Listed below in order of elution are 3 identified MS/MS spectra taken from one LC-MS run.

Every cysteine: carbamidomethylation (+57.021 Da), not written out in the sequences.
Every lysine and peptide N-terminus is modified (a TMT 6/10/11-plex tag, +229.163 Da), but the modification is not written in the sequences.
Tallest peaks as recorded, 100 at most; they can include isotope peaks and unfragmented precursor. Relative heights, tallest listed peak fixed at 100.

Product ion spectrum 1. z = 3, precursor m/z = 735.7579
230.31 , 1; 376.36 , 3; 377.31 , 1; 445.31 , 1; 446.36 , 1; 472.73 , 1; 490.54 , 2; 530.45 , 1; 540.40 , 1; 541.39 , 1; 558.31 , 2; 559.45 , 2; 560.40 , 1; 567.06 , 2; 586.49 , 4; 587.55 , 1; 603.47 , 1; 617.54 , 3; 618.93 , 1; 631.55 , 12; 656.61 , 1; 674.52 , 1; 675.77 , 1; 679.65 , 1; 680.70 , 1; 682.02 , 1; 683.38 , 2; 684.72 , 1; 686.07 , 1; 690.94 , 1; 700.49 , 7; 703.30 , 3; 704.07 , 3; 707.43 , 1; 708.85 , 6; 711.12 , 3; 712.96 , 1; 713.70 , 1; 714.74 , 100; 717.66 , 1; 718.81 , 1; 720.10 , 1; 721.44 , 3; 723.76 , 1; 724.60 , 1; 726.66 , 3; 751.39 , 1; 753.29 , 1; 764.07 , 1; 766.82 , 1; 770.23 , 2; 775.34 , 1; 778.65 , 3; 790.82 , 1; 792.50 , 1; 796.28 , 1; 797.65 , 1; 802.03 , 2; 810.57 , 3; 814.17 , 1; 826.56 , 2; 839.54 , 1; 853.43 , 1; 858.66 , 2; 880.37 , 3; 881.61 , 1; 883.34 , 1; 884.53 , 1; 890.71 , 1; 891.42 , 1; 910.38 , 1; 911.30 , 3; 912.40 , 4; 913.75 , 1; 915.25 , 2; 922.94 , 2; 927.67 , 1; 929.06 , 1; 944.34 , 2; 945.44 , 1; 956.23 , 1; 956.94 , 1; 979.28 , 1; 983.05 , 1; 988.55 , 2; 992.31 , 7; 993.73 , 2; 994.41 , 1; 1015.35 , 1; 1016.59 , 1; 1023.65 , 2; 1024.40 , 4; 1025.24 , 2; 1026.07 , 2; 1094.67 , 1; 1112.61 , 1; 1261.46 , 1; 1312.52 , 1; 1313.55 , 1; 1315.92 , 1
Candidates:
  MEIATKEPM(+15.99)NPIK (prob. 0.99)
Peak annotations:
b7++ 631.55
y4 700.49
y3 586.49
b10++ 810.57
y1 376.36
y3 13C 587.55
y1 13C 377.31

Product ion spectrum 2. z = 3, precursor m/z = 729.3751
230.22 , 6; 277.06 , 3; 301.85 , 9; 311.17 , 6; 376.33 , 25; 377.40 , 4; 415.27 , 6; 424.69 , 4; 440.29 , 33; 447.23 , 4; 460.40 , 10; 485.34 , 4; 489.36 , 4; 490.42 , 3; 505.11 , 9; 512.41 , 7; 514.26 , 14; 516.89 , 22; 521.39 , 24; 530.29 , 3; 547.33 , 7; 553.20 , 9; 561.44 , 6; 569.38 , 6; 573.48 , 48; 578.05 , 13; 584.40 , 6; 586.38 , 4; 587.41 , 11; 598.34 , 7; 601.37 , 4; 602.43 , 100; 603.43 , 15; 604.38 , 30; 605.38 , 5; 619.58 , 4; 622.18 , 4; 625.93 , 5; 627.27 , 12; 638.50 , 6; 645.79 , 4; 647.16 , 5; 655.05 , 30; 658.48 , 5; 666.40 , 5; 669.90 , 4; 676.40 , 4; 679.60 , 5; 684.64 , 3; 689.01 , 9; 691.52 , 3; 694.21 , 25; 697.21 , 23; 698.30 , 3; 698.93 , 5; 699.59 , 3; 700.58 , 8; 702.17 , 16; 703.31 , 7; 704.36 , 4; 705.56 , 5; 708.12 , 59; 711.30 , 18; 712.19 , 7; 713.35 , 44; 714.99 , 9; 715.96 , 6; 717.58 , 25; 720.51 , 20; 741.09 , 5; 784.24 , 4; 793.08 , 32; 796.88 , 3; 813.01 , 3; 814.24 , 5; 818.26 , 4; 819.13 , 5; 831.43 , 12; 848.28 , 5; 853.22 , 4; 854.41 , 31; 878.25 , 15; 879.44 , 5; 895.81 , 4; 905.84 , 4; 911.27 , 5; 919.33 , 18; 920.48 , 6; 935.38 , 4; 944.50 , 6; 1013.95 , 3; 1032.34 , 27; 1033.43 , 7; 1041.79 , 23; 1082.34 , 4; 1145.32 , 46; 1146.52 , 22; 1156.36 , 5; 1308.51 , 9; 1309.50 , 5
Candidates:
  M(+15.99)IDAGDALIYM(+15.99)EPEK (prob. 0.99)
Peak annotations:
y3 602.43
b9++ 573.48
b9 1145.32
y4-H2O 713.35
b12++ 793.08
b10++ 655.05
b8 1032.34
y1 376.33
y6++ 521.39
b8++ 516.89
b9 13C 1146.52
b7 919.33
y3 13C 603.43
y5 878.25
y7++ 578.05
b7++ 460.40
y2 505.11
b10 1308.51
y3++ 301.85
b8 13C 1033.43
b7 13C 920.48
b6 848.28
b10 13C 1309.50
y5 13C 879.44
b4 676.40
y9++ 669.90
y1 13C 377.40

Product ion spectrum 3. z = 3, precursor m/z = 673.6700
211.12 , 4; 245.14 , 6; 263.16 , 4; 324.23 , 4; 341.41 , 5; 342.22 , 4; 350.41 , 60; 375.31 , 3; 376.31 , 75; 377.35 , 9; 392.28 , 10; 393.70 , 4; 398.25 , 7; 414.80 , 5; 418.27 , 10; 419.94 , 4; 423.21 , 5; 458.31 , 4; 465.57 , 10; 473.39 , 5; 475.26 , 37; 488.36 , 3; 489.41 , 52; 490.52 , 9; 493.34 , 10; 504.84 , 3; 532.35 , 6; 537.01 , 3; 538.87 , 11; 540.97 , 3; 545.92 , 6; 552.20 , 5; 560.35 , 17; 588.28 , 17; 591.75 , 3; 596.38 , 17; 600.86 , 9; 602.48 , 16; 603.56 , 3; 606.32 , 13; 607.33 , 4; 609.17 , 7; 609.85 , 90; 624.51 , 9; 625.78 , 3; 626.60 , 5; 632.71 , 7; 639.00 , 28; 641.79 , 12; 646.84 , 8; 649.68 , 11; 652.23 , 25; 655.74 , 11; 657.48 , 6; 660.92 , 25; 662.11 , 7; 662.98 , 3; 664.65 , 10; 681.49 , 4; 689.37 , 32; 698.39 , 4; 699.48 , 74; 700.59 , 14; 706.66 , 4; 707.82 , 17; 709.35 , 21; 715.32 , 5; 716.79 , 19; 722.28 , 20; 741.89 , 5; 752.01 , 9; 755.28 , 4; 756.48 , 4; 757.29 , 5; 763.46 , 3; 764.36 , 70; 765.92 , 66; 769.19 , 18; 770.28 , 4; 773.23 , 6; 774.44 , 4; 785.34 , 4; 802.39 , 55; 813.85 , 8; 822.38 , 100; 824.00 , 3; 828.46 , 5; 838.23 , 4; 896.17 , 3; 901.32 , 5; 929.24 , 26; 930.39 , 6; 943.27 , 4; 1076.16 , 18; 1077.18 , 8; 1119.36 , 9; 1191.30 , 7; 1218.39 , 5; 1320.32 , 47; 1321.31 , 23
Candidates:
  SCEYCFDEPLLK (prob. 0.99)
Peak annotations:
b11++ 822.38
y1 376.31
y4 699.48
b10++ 765.92
y4++ 350.41
y2 489.41
b8 1320.32
b5 929.24
b8++ 660.92
b8 13C 1321.31
b9++ 709.35
b4 769.19
b6 1076.16
y9++ 707.82
b3-H2O 588.28
b7++ 596.38
y3 602.48
y4 13C 700.59
b3 606.32
b6++ 538.87
y2 13C 490.52
y1 13C 377.35
b6 13C 1077.18
b7 1191.30
y7++ 545.92
b5 13C 930.39
y5 828.46
b4 13C 770.28
b3 13C 607.33
y8++ 625.78
y3 13C 603.56

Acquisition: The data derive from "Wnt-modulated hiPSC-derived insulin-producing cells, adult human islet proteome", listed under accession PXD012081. Organism: Homo sapiens. Sample conditions: run type: fraction series; material: hiPSC-derived pancreatic endocrine cells and adult pancreatic islets (mixed in TMT pool); extract: basic pH reversed-phase peptide fraction. Proteolysis: trypsin. Setup: Orbitrap Fusion, CID. Expect fragment mass errors of up to 0.5 m/z.